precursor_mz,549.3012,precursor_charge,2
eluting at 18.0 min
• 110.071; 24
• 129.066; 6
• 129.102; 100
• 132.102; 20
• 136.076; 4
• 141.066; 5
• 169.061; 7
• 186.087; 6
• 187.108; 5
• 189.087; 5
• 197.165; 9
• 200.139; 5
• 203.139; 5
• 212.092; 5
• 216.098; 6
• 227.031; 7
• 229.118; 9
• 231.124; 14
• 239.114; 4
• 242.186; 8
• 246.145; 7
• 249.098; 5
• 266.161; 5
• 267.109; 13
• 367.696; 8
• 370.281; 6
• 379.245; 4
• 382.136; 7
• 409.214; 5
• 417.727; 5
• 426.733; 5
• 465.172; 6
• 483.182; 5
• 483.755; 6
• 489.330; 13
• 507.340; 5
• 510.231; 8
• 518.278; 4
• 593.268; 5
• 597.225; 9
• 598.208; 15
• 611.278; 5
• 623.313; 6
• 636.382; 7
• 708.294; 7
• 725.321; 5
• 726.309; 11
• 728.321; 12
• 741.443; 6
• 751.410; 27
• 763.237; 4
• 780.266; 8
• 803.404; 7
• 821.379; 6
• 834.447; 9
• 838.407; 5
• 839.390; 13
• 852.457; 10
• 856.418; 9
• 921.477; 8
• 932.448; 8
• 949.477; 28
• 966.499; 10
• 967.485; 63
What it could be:
  KLKHEDTNL: likely
  KIKHEDTNL: long shot
The I/L forms fit the peaks equally well.
Matched peaks (best match): y1+ 132.102, y2+ 246.145, y6+ 728.321, y7+ 856.418, b2+ 242.186, b3+ 370.281, b4+ 507.340, b5+ 636.382, b6+ 751.410, b7+ 852.457, b7++ 426.733, b8+ 966.499, b8++ 483.755, y2-NH3+ 229.118, y7-H2O+ 838.407, y7-NH3+ 839.390, b4-H2O+ 489.330, b6-NH3++ 367.696, b7-H2O+ 834.447, b7-H2O++ 417.727, b8-NH3+ 949.477, int(LKH) 379.245, int(HED) 382.136, int(HEDT) 483.182, int(KHED) 510.231, H immonium 110.071

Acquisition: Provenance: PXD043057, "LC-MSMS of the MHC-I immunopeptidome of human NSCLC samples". This one is from Homo sapiens. Sample details: material: lung tumor tissue; clinical group: non-small cell lung carcinoma; extract: MHC class I immunoprecipitation (W6/32), eluted peptides. The workflow contained no protease digestion step. Acquired on orbitrap.